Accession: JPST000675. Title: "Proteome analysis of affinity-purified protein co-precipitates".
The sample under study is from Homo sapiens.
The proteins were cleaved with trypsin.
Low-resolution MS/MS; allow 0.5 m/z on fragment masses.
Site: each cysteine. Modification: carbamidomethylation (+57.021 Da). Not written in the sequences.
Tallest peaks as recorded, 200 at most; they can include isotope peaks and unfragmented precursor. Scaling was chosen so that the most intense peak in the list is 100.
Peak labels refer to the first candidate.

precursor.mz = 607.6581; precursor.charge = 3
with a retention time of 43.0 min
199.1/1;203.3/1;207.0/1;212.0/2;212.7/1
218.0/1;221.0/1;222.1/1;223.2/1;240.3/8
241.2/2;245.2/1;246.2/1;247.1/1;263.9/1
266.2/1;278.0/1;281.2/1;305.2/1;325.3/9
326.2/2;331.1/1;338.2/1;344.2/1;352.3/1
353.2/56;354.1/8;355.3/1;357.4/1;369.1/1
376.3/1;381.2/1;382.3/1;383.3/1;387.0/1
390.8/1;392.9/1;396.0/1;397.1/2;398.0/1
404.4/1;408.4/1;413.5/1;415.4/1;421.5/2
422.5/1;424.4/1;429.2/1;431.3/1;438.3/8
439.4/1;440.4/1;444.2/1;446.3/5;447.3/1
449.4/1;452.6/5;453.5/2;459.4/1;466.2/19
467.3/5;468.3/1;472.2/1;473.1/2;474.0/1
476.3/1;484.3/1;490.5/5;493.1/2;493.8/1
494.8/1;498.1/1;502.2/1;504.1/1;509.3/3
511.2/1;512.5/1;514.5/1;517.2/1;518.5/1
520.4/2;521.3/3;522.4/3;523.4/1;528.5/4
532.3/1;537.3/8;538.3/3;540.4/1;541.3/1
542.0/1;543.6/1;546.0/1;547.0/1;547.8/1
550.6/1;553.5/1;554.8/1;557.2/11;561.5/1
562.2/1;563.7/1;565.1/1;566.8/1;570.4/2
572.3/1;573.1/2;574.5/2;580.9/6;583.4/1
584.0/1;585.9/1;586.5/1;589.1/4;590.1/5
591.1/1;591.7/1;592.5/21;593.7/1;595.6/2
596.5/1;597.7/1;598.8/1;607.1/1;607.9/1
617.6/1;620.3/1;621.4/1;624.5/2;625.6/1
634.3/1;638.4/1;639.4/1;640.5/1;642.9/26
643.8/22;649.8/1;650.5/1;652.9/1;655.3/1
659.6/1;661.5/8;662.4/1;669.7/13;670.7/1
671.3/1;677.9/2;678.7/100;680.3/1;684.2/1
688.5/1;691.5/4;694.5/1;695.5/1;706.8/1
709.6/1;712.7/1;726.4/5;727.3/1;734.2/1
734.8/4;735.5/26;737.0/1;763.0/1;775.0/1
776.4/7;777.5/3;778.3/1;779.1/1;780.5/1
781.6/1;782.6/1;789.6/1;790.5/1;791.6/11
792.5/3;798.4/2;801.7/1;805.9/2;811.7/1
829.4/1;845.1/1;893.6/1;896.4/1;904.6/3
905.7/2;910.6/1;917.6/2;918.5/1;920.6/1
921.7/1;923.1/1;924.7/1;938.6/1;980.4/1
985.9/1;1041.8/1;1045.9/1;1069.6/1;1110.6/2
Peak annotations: 446.3 -> y(4); 661.5 -> y(6); 776.4 -> y(7); 904.6 -> y(8); 521.3 -> y(9) 2+; 592.5 -> y(11) 2+; 642.9 -> y(12) 2+; 678.7 -> y(13) 2+; 734.8 -> y(14) 2+; 791.6 -> y(15) 2+; 240.3 -> b(2); 353.2 -> b(3); 466.2 -> b(4); 537.3 -> b(5); 580.9 -> b(11) 2+; 691.5 -> b(7)-H2O; 325.3 -> a(3); 438.3 -> a(4); 509.3 -> a(5); 557.2 -> y(10) 2+ or y(5)-NH3; 669.7 -> y(13)-H2O 2+ or y(13)-NH3 2+; 354.1 -> b(3) isotope; 447.3 -> y(4) isotope; 467.3 -> b(4) isotope; 538.3 -> b(5) isotope; 662.4 -> y(6) isotope; 777.5 -> y(7) isotope; 905.7 -> y(8) isotope
First choice: (-17.03)-QQLLATAAHKDSQSIAR
Certainty: 99%
Lower-ranked matches: none in contention
Precursor error: -0.9 ppm
Backbone bonds with an ion: 10 of 16
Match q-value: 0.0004
Organism: Homo sapiens